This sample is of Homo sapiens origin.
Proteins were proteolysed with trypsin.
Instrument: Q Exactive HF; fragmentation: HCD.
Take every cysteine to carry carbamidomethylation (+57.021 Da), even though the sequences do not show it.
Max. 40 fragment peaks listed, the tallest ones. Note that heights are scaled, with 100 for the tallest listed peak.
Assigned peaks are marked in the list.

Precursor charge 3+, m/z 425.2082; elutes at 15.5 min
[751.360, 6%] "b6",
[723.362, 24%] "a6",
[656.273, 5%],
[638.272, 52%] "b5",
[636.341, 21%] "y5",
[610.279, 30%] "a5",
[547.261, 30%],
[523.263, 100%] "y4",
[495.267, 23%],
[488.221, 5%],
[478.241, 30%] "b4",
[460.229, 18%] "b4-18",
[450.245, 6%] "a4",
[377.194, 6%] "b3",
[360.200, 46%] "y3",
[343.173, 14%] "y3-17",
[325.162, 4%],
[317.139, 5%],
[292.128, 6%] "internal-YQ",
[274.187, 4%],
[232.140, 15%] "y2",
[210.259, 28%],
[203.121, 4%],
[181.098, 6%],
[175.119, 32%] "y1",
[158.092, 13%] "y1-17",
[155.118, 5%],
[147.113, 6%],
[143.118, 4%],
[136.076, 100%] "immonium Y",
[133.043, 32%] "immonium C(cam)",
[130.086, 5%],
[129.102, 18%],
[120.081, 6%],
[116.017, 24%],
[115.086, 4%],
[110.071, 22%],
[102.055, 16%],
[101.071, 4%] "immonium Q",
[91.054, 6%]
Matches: {"RYGTCIYQGR": "very strong, 99%"}
Modifications: only the fixed ones
Elemental formula: C54H84N18O16S
Calculated mass: 1272.6033 Da
Cleavages seen: 7 of 9
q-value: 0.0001